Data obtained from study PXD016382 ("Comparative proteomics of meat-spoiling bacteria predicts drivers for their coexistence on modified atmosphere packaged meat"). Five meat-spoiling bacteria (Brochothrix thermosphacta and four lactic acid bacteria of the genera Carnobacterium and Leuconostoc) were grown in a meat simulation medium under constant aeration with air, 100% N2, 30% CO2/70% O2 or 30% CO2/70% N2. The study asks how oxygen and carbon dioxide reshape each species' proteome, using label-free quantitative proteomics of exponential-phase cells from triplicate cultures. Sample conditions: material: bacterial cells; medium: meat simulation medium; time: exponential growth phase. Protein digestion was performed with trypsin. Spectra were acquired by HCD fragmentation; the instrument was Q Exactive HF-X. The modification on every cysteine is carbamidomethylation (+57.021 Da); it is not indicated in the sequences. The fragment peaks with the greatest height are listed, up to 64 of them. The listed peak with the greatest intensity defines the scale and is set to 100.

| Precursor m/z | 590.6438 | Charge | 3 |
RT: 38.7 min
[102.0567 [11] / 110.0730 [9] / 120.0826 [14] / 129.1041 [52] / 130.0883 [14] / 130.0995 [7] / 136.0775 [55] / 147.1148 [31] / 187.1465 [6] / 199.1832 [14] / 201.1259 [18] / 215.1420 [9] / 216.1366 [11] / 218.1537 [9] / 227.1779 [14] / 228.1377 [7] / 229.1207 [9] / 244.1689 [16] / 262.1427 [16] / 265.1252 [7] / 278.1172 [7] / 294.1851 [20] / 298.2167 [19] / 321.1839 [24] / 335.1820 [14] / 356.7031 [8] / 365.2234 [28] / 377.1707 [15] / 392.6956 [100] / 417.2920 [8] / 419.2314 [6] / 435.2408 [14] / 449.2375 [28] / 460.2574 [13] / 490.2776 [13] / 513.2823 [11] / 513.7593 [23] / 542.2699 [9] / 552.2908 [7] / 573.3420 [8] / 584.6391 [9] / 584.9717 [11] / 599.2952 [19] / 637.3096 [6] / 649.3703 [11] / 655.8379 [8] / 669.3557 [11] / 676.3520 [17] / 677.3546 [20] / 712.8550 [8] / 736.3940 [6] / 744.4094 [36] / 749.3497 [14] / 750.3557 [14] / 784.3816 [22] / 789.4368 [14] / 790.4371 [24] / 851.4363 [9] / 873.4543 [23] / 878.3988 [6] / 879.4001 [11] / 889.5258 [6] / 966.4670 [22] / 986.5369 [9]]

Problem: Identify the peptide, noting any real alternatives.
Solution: IDRFHDLEGNLNQAK, 0.99

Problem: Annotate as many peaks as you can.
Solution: 392.6956 -> b6(2+), 129.1041 -> y1-H2O, 744.4094 -> y7, 147.1148 -> y1, 449.2375 -> b7(2+), 873.4543 -> y8, 513.7593 -> b8(2+), 784.3816 -> b6, 599.2952 -> b10(2+), 201.1259 -> a2, 130.0883 -> y1-NH3, 335.1820 -> b5(2+), 120.0826 -> imm. F, 460.2574 -> y4, 669.3557 -> b5, 584.9717 -> precursor-NH3(3+), 102.0567 -> imm. E, 542.2699 -> b9(2+), 229.1207 -> b2, 986.5369 -> y9, 218.1537 -> y2, 110.0730 -> imm. H, 584.6391 -> precursor-H2O(3+), 712.8550 -> b12(2+), 655.8379 -> b11(2+), 573.3420 -> y5, 228.1377 -> internal-NL
Another precursor seems to contribute: RNEIYLVEGDSAGGSAK (3+), giving 419.2314 -> y5, 513.2823 -> b4, 676.3520 -> b5, 749.3497 -> y9, 789.4368 -> b6, 878.3988 -> y10